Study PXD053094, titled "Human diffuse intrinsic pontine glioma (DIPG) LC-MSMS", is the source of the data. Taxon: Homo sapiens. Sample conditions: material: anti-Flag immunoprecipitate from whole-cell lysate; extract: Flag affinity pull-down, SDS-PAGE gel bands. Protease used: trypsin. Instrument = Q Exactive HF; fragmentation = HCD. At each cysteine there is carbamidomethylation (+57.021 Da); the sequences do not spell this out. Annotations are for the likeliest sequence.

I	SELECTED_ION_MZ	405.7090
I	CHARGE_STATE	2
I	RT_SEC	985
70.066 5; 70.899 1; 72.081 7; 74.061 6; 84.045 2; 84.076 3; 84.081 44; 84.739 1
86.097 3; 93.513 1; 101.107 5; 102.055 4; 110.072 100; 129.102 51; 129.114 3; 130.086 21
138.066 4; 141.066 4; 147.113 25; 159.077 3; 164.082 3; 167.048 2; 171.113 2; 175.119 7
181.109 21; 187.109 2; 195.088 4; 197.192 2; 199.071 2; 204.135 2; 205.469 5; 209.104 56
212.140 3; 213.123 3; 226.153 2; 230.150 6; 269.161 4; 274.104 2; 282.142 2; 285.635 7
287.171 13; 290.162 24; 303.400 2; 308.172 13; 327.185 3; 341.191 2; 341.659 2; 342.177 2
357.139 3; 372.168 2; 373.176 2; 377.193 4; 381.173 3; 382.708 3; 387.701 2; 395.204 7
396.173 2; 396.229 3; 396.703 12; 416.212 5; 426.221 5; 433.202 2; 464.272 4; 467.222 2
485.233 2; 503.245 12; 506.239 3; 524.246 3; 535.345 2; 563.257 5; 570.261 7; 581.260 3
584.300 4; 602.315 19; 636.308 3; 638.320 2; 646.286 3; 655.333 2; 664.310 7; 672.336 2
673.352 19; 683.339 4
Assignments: 147.113 -> y1 +K, 230.150 -> y2 +T(-18.01), 287.171 -> y3 +G, 416.212 -> y4 +E, 503.245 -> y5 +S, 602.315 -> y6 +V, 673.352 -> y7 +A, 209.104 -> b2 +HA, 308.172 -> b3 +V, 395.204 -> b4 +S, 524.246 -> b5 +E, 664.310 -> b7 +GT(-18.01), 129.102 -> y1-H2O, 130.086 -> y1-NH3, 212.140 -> y2-H2O, 213.123 -> y2-NH3, 269.161 -> y3-H2O, 485.233 -> y5-H2O, 584.300 -> y6-H2O, 290.162 -> b3-H2O, 377.193 -> b4-H2O, 506.239 -> b5-H2O, 563.257 -> b6-H2O, 181.109 -> a2, 636.308 -> a7, 396.703 -> prec-H2O^2, 141.066 -> internal GT(-18.01), 171.113 -> internal AV, 187.109 -> internal VS, 274.104 -> internal SEG, 357.139 -> internal SEGT(-18.01), 72.081 -> imm V, 84.045 -> imm E-H2O, 84.081 -> imm K-NH3, 101.107 -> imm K, 102.055 -> imm E, 110.072 -> imm H
Candidates, best first:
#1 HAVSEGT(-18.01)K - 90%
Mods: dehydration on T7 | Calculated mass: 809.4032 Da | Share of listed intensity explained: 79% | Backbone bonds with an ion: 7 of 7 | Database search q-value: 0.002 | Precursor neutral mass: 809.403 Da | Order taken from the database: none